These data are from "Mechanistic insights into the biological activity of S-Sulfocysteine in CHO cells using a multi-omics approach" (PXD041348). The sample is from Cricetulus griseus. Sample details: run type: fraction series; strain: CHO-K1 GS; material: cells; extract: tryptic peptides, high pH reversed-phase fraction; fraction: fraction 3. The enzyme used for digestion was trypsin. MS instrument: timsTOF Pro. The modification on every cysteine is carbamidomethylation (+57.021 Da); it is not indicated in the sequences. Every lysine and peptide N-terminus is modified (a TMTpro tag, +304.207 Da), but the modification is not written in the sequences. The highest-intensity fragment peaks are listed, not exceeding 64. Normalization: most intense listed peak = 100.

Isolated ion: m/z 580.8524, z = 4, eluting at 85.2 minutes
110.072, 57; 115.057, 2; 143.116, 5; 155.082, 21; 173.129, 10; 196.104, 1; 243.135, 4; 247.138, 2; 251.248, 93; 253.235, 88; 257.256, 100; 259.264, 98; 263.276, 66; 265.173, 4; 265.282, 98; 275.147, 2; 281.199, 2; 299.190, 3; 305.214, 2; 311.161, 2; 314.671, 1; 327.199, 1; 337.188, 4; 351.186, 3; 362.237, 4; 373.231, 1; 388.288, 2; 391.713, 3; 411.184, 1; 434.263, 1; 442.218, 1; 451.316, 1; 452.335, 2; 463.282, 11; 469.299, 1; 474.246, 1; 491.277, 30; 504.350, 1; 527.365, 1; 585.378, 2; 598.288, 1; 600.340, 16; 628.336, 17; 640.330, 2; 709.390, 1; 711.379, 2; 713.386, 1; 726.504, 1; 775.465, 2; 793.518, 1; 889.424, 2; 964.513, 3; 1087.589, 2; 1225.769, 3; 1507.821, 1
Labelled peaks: 110.07 -> imm H, 305.21 -> tag ion, 314.67 -> b3 2+, 362.24 -> b1, 391.71 -> b5 2+, 451.32 -> y1, 463.28 -> a2, 491.28 -> b2, 527.37 -> y4 2+, 600.34 -> a3, 628.34 -> b3, 964.51 -> b7-H2O, 1225.77 -> y6
Match: GEHPGLSIGDVAKK (confidence 0.75); else GEHPGLSLGDVAKK (confidence 0.25)
Neutral mass: 2319.380 Da